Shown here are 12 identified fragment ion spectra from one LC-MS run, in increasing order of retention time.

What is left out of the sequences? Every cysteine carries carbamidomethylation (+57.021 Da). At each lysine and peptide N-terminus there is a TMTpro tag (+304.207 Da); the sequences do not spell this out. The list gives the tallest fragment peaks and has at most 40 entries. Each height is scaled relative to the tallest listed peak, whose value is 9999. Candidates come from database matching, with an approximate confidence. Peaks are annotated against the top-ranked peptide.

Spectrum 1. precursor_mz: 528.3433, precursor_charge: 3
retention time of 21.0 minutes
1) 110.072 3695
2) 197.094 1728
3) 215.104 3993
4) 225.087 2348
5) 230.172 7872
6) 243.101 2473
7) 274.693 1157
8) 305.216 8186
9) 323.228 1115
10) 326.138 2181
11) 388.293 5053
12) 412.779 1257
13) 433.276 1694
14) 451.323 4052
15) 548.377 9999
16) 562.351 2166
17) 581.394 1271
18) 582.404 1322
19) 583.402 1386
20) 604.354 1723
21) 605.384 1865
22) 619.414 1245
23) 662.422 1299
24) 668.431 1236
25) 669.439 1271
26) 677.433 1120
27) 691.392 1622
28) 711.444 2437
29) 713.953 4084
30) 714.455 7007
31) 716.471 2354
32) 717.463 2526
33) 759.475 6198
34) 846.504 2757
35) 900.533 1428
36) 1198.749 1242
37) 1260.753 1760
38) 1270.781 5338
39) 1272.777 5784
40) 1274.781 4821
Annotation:
mz,ion
451.323,y1 +K
548.377,y2 +P
274.693,y2²⁺
662.422,y4 +GG
759.475,y5 +P
846.504,y6 +S
412.779,b2²⁺ +KS
305.216,tag ion
Proposed peptides:
1) KSPGGPK	99%
Modified residues: only the fixed ones; Calculated mass: 1582.0024 Da; Source protein: Apoptosis inhibitor 5 (Api5, O35841)

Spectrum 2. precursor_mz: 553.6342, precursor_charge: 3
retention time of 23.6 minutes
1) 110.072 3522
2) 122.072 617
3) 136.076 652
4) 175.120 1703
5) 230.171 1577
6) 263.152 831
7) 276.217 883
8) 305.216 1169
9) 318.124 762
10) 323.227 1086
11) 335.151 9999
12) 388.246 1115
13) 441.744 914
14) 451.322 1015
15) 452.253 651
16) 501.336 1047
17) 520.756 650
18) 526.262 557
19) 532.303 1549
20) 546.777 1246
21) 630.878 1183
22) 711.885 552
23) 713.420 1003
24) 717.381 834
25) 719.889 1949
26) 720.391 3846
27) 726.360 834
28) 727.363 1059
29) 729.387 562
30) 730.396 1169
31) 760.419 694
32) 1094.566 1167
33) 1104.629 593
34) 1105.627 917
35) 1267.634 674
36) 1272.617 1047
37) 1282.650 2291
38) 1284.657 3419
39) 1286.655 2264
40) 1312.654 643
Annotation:
mz,ion
175.120,y1 +R
335.151,y2 +C
441.744,y4²⁺ +KD
1094.566,y6 +PD
452.253,b1 +M(+15.99)
318.124,y2-NH3
501.336,b2-CH4SO
713.420,b4-CH4SO
532.303,p-CH4SO³⁺
760.419,PDKD internal
305.216,tag ion
Proposed peptides:
1) M(+15.99)LPDKDCR	99%
Modified residues: oxidation on M1; Calculated mass: 1657.8777 Da; Source protein: Cofilin-1 (Cfl1, P18760)

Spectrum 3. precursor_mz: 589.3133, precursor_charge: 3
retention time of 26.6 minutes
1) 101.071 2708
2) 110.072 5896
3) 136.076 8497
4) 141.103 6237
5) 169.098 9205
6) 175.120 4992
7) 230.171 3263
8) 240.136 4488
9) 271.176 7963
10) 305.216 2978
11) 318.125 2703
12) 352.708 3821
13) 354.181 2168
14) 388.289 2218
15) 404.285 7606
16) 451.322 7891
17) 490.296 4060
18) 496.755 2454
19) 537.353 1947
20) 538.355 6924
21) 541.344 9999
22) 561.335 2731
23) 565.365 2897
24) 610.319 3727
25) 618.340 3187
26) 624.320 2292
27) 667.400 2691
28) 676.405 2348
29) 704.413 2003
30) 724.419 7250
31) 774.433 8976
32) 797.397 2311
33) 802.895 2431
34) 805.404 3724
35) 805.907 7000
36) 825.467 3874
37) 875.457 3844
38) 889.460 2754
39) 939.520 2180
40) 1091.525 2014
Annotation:
mz,ion
175.120,y1 +R
618.340,y5
774.433,y7 +GV
889.460,y8 +D
1091.525,y10 +SD
624.320,y11²⁺ +R
404.285,b1 +V
496.755,b6²⁺
610.319,b9²⁺ +GVA
318.125,y2-NH3
305.216,tag ion
Proposed peptides:
1) VDRSDDGVAVICR	99%
Modified residues: only the fixed ones; Calculated mass: 1764.9113 Da; Source protein: Cell adhesion molecule 2 (Cadm2, Q8BLQ9)

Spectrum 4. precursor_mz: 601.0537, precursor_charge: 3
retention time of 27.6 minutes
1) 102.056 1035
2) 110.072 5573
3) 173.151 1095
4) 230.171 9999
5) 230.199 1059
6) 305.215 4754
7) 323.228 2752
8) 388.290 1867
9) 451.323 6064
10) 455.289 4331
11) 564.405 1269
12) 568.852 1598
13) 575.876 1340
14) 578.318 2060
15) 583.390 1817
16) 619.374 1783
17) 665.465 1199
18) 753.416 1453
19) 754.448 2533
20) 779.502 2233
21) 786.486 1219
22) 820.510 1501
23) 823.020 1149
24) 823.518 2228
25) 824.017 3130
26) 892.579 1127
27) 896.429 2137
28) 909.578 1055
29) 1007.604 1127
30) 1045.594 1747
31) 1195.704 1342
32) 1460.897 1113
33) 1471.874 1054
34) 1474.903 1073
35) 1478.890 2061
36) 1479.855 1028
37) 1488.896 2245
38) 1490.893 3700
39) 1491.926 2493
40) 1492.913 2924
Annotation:
mz,ion
451.323,y1 +K
564.405,y2 +I
779.502,y4 +NT
892.579,y5 +I
1007.604,y6 +D
909.578,b3 +GKD
455.289,b3²⁺
568.852,b5²⁺ +IN
619.374,b6²⁺ +T
305.215,tag ion
Proposed peptides:
1) GKDINTIK	99%
Modified residues: only the fixed ones; Calculated mass: 1800.1291 Da

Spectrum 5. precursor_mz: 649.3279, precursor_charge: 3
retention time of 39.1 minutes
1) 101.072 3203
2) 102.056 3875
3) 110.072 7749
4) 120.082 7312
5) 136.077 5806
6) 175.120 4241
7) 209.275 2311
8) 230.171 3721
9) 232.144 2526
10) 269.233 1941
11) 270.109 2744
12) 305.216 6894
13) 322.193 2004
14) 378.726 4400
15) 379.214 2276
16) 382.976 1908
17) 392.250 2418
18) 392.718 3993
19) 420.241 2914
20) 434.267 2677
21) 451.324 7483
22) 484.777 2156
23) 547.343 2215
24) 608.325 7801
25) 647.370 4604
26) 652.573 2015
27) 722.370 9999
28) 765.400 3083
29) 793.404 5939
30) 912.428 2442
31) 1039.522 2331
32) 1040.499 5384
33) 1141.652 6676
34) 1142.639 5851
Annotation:
mz,ion
175.120,y1 +R
232.144,y2 +G
379.214,y3 +F
912.428,y7
1040.499,y8 +Q
392.250,b1 +S
608.325,b3 +SE
722.370,b4 +N
793.404,b5 +A
101.072,Q immonium
102.056,E immonium
120.082,F immonium
305.216,tag ion
Proposed peptides:
1) SSENAIQEEQFFGR	99%
Modified residues: only the fixed ones; Calculated mass: 1944.9502 Da; Source protein: Phospholipase D1 (Pld1, Q9Z280)

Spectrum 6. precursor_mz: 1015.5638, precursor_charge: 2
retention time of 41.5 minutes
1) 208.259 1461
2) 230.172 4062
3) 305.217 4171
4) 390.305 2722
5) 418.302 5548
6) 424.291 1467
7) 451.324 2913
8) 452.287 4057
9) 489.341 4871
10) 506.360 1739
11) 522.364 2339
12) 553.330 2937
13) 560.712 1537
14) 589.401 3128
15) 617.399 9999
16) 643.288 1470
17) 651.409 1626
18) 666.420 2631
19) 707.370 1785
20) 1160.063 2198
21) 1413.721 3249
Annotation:
mz,ion
451.324,y1 +K
522.364,y2 +A
651.409,y3 +E
707.370,y9²⁺
418.302,b1 +L
489.341,b2 +A
617.399,b3 +Q
390.305,a1
589.401,a3
305.217,tag ion
Proposed peptides:
1) LAQPPEFYEEAK	99%
Modified residues: only the fixed ones; Calculated mass: 2029.1017 Da; Source protein: Junctional cadherin 5-associated protein (Jcad, Q5DTX6)

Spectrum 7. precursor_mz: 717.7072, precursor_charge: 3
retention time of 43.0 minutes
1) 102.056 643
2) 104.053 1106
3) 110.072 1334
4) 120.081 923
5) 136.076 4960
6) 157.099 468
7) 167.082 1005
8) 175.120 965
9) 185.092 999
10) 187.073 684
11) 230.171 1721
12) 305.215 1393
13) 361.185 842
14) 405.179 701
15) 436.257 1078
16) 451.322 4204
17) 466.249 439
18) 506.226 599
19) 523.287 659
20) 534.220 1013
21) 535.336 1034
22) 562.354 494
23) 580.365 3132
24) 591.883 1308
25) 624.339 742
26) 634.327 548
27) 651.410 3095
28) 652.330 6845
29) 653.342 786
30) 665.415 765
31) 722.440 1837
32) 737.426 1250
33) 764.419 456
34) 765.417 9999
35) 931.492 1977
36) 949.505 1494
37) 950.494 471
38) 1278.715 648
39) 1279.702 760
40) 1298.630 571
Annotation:
mz,ion
451.322,y1 +K
580.365,y2 +E
722.440,y4 +AA
436.257,b1 +M
523.287,b2 +S
652.330,b3 +E
765.417,b4 +L
949.505,b6 +PS
1298.630,b9 +YGE
562.354,y2-H2O
634.327,b3-H2O
931.492,b6-H2O
624.339,a3
737.426,a4
157.099,PS-CO internal
167.082,PS-H2O internal
185.092,PS internal
187.073,GE internal
405.179,PSYG internal
534.220,PSYGE internal
102.056,E immonium
104.053,M immonium
136.076,Y immonium
305.215,tag ion
Proposed peptides:
1) MSELPSYGEMAAEK	99%
Modified residues: only the fixed ones; Calculated mass: 2150.0885 Da; Source protein: EH domain-binding protein 1 (Ehbp1, Q69ZW3)

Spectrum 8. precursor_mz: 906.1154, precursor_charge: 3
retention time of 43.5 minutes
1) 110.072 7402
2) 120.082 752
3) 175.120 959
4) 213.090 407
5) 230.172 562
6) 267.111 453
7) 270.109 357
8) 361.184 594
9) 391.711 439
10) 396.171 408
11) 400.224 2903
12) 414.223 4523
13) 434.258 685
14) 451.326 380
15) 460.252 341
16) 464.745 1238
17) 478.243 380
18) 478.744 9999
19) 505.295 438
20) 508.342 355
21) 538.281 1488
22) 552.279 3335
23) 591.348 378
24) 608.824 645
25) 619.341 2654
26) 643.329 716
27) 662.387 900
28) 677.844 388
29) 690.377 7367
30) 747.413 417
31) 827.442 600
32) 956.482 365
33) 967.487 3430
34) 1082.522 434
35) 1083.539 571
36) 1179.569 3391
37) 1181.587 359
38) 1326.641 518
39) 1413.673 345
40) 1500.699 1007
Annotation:
mz,ion
175.120,y1 +R
361.184,y3 +GE
460.252,y4 +V
747.413,y7 +STV
967.487,y9 +GY
1082.522,y10 +D
1179.569,y11 +P
1326.641,y12 +F
1413.673,y13 +S
1500.699,y14 +S
434.258,b1 +E
505.295,b2 +A
619.341,b3 +N
690.377,b4 +A
827.442,b5 +H
414.223,b5²⁺
956.482,b6 +E
478.744,b6²⁺
552.279,b7²⁺ +F
608.824,b8²⁺ +I
643.329,b9-H2O²⁺
591.348,a3
662.387,a4
213.090,PD internal
267.111,HE internal
270.109,PDG internal
110.072,H immonium
120.082,F immonium
Proposed peptides:
1) EANAHEFISSFPDGYSTVVGER	99%
Modified residues: only the fixed ones; Calculated mass: 2715.3101 Da; Source protein: Mitochondrial potassium channel ATP-binding subunit (Abcb8, Q9CXJ4)

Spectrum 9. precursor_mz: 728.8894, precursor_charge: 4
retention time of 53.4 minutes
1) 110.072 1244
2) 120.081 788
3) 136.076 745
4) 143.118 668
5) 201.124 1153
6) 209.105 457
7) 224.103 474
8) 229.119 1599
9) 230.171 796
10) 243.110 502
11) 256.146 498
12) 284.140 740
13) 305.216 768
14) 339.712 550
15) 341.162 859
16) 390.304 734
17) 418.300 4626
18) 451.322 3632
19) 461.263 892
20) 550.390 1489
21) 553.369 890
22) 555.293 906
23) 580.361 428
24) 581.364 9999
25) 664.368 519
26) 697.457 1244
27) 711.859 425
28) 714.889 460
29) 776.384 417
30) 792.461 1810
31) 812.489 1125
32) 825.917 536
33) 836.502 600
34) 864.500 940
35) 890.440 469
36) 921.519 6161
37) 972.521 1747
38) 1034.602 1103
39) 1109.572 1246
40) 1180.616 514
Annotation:
mz,ion
451.322,y1 +K
550.390,y2 +V
697.457,y3 +F
812.489,y4 +D
972.521,y5 +C
1109.572,y6 +H
555.293,y6²⁺
1180.616,y7 +A
711.859,y9²⁺ +NQ
776.384,y10²⁺ +E
825.917,y11²⁺ +V
890.440,y12²⁺ +E
418.300,b1 +L
581.364,b2 +Y
864.500,b4 +PW
921.519,b5 +G
1034.602,b6 +I
390.304,a1
553.369,a2
836.502,a4
201.124,VE-CO internal
209.105,AH internal
229.119,VE internal
243.110,NQ internal
256.146,PW-CO internal
284.140,PW internal
341.162,PWG internal
110.072,H immonium
120.081,F immonium
136.076,Y immonium
305.216,tag ion
Proposed peptides:
1) LYPWGIVEVENQAHCDFVK	99%
Modified residues: only the fixed ones; Calculated mass: 2911.5188 Da

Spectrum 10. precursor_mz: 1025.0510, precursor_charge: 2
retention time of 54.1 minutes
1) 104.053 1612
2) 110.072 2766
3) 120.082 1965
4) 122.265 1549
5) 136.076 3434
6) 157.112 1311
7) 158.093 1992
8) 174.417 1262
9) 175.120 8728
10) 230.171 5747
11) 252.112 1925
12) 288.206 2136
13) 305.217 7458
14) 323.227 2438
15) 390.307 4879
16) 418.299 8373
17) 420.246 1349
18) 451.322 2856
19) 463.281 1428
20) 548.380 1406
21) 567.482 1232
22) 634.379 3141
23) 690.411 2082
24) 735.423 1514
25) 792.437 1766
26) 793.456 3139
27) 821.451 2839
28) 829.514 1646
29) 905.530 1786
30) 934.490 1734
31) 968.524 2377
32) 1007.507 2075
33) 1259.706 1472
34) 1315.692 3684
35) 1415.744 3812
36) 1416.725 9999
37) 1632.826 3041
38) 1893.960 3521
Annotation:
mz,ion
175.120,y1 +R
288.206,y2 +L
1415.744,y13
418.299,b1 +I
634.379,b3 +TD
735.423,b4 +T
792.437,b5 +G
905.530,b6 +L
158.093,y1-NH3
390.307,a1
104.053,M immonium
136.076,Y immonium
305.217,tag ion
Proposed peptides:
1) ITDTGLSYLSTMSSLR	90%
Modified residues: only the fixed ones; Calculated mass: 2048.0784 Da; Source protein: F-box/LRR-repeat protein 16 (Fbxl16, A2RT62)

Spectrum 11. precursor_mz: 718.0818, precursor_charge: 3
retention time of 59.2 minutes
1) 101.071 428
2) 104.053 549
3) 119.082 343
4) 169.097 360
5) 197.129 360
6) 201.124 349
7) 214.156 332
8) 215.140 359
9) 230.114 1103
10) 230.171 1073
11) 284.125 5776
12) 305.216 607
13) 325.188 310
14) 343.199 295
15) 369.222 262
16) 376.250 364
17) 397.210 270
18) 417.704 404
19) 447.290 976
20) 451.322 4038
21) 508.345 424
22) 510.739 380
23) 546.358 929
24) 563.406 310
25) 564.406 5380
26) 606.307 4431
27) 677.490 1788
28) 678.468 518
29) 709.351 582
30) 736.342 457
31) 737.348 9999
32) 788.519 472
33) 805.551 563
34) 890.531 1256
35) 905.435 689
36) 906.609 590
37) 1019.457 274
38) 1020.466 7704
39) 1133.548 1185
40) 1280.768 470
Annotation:
mz,ion
451.322,y1 +K
564.406,y2 +L
677.490,y3 +I
805.551,y4 +Q
606.307,b3 +GED
737.348,b4 +M
905.435,b6 +PA
1020.466,b7 +D
1133.548,b8 +I
788.519,y4-NH3
709.351,a4
169.097,PA internal
197.129,LT-H2O internal
215.140,LT internal
230.114,TQ internal
284.125,PAD internal
325.188,LTQ-H2O internal
343.199,LTQ internal
397.210,PADI internal
101.071,Q immonium
104.053,M immonium
305.216,tag ion
Proposed peptides:
1) GEDMPADILTQILK	99%
Modified residues: only the fixed ones; Calculated mass: 2151.2106 Da; Source protein: Cholesterol 24-hydroxylase (Cyp46a1, Q9WVK8)

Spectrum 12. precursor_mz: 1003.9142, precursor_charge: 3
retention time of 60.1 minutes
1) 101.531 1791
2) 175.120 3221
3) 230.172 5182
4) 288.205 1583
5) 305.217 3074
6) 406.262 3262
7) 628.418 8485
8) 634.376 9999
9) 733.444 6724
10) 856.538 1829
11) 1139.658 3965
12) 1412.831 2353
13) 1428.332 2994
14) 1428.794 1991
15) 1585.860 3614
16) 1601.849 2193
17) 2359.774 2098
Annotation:
mz,ion
175.120,y1 +R
288.205,y2 +L
628.418,y6
856.538,y8 +LD
1412.831,y13
406.262,b1 +T
634.376,b3 +VE
733.444,b4 +V
305.217,tag ion
Proposed peptides:
1) TVEVPYKGDVENTILDILGGLR	90%
Modified residues: only the fixed ones; Calculated mass: 3008.7043 Da; Source protein: GMP reductase 1 (Gmpr, Q9DCZ1)

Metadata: The origin of the sample is Mus musculus. Recorded for this sample: material: medial prefrontal cortex. Proteolytic enzyme: trypsin. Run on Orbitrap Fusion Lumos.